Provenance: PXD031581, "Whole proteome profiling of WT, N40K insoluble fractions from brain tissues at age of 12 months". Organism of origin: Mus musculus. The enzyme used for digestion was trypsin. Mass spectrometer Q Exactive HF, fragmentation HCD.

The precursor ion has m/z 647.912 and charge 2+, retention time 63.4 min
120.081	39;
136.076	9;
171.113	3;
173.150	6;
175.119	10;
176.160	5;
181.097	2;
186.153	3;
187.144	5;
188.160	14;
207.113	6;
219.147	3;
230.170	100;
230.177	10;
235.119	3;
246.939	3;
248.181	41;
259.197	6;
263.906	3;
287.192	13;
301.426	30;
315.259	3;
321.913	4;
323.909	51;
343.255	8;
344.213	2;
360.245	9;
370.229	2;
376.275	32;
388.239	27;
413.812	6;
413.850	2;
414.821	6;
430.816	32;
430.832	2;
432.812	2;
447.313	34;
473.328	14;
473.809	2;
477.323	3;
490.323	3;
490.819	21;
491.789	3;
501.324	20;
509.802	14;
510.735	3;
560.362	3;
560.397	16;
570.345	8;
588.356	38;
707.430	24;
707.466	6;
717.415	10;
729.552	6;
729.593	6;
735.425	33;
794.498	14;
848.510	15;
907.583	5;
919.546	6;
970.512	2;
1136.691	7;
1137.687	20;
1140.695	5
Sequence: (+229.16)-GTLSFIAK(+229.16) (confidence 99%)
Chemical formula: C55[13C]8H105N11[15N]2O15; Calculated mass: 1293.8062 Da; Cleavages seen: 7 of 7; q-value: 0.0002; Protein match: AP-3 complex subunit delta-1 (Ap3d1, O54774); Location: 1065-1072; Measured neutral mass: 1293.809 Da; Order not fixed by the main ion series: none
Peak assignments: 120.081: F immonium, 230.170: intact tag, 259.197: a1, 287.192: b1, 360.245: a2, 370.229: b2-H2O, 376.275: y1, 388.239: b2, 447.313: y2, 473.328: a3, 501.324: b3, 560.362: a4, 560.397: y3, 570.345: b4-H2O, 588.356: b4, 707.430: a5, 707.466: y4, 717.415: b5-H2O, 735.425: b5, 794.498: y5, 848.510: b6, 907.583: y6, 919.546: b7